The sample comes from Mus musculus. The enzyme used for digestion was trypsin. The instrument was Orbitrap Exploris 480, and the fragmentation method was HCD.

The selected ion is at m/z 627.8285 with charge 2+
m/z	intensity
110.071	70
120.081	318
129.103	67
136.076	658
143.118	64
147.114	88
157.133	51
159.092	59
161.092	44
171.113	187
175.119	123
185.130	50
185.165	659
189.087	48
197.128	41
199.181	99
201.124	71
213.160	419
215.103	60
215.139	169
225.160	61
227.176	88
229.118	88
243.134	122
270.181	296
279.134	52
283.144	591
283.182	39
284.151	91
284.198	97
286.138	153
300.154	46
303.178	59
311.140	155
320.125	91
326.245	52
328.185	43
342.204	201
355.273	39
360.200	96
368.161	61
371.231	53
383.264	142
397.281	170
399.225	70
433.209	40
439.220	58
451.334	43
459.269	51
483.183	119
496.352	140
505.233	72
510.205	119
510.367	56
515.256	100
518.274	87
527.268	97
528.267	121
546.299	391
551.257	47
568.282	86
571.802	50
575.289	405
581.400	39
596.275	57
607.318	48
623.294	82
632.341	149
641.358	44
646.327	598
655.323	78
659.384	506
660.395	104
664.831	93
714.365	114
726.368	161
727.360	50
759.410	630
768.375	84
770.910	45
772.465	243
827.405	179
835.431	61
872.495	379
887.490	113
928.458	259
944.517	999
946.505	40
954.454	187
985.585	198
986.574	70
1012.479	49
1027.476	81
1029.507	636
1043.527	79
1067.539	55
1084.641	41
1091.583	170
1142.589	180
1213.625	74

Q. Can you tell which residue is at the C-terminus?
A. Arginine, i.e. R.

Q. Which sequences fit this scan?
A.
1) YFGDIISVGQR (confidence 99%)

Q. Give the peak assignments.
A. 120.081 is Imm-F; 136.076 is Imm-Y; 175.119 is y1; 283.144 is a2; 286.138 is internal GDI; 303.178 is y2; 311.140 is b2; 320.125 is internal FGD; 360.200 is y3; 368.161 is b3; 399.225 is internal GDII; 433.209 is internal FGDI; 459.269 is y4; 483.183 is b4; 546.299 is y5; 596.275 is b5; 659.384 is y6; 772.465 is y7; 887.490 is y8; 944.517 is y9; 1091.583 is y10
Probably mixed in: IVEIVDAITTTAQSHQR [z=3] - 213.160 is b2; 342.204 is b3; 527.268 is y4; 655.323 is y5; 726.368 is y6; 928.458 is y8; 1029.507 is y9; 1142.589 is y10; 1213.625 is y11